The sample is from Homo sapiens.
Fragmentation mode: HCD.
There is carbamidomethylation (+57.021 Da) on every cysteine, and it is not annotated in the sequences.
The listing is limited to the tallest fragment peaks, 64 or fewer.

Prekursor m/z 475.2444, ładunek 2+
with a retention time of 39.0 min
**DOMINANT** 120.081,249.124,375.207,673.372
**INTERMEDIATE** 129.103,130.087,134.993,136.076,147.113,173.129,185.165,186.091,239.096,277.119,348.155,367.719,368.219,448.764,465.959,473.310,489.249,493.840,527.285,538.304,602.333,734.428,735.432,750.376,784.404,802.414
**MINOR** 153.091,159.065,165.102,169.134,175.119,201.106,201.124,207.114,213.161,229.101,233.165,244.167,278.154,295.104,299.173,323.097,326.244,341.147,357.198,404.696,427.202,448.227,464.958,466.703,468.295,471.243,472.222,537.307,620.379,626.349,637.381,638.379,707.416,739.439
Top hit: FQ[+0.9840]ALNPMK - confident
Modified residues: deamidation on Q2; Calculated mass: 948.4739 Da; Mass error: +0.4 ppm; Share of listed intensity explained: 64%; Protein match: Maleylacetoacetate isomerase (GSTZ1, O43708); Position in protein: 50-57; Protein's organism: Homo sapiens; Measured neutral mass: 948.474 Da; Order not fixed by the main ion series: none
Peak identities: 120.081 (imm. F); 673.372 (y6); 249.124 (a2); 375.207 (y3); 277.119 (b2); 802.414 (y7); 489.249 (y4); 147.113 (y1); 129.103 (y1-H2O); 602.333 (y5); 348.155 (b3); 130.087 (y1-NH3); 229.101 (internal PM); 471.243 (y4-H2O); 472.222 (y4-NH3); 299.173 (internal ALN); 357.198 (y3-H2O); 278.154 (y2); 201.106 (internal PM-CO)